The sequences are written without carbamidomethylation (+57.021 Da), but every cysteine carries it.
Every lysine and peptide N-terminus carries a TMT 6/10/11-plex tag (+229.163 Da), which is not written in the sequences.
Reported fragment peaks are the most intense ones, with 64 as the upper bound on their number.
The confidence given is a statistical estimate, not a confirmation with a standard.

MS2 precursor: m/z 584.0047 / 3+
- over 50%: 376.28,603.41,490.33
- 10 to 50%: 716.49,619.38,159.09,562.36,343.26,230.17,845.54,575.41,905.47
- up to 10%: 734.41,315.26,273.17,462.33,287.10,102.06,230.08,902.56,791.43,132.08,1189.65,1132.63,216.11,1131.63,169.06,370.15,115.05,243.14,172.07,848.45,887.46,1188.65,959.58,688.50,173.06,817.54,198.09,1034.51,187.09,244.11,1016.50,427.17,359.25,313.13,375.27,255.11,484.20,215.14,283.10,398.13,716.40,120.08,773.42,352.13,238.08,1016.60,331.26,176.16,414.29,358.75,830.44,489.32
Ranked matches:
* LFILEGGGDGWK | 99%
Elemental formula: C77[13C]8H130N16[15N]2O21 | Theoretical neutral mass: 1748.9867 Da | Precursor mass error: +3.2 ppm | Matched intensity: 93% | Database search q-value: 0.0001 | Source protein: Rhodanese domain protein (Dhaf_3866, B8FS94) | Location: 140-151 | Neutral mass: 1748.992 Da
Matched peaks: 102.06 imm(E), 115.05 GG internal, 120.08 imm(F), 159.09 imm(W), 172.07 GGG internal, 173.06 GD internal, 215.14 LE-CO internal, 216.11 GW-CO internal, 230.08 GGD internal, 230.17 tag ion, 243.14 LE internal, 244.11 GW internal, 273.17 y2-NH3^2+, 287.10 GGGD internal, 315.26 a1, 343.26 b1, 359.25 y1-NH3, 376.28 y1, 462.33 a2, 490.33 b2, 562.36 y2, 575.41 a3, 603.41 b3, 619.38 y3, 688.50 a4, 716.40 y4-H2O, 716.49 b4, 734.41 y4, 773.42 y5-H2O, 791.43 y5, 817.54 a5, 830.44 y6-H2O, 845.54 b5, 848.45 y6, 887.46 y7-H2O, 902.56 b6, 905.47 y7, 959.58 b7, 1016.50 y8-H2O, 1016.60 b8, 1034.51 y8, 1131.63 b9, 1132.63 b9 isotope, 1188.65 b10, 1189.65 b10 isotope

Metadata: The sample material stems from Desulfitobacterium hafniense DCB-2. The sample: strain: DCB-2; material: cells; extract: OFF-Gel peptide fraction; fraction: 01. Proteins were proteolysed with trypsin. Instrument = Orbitrap Fusion Lumos; fragmentation = HCD.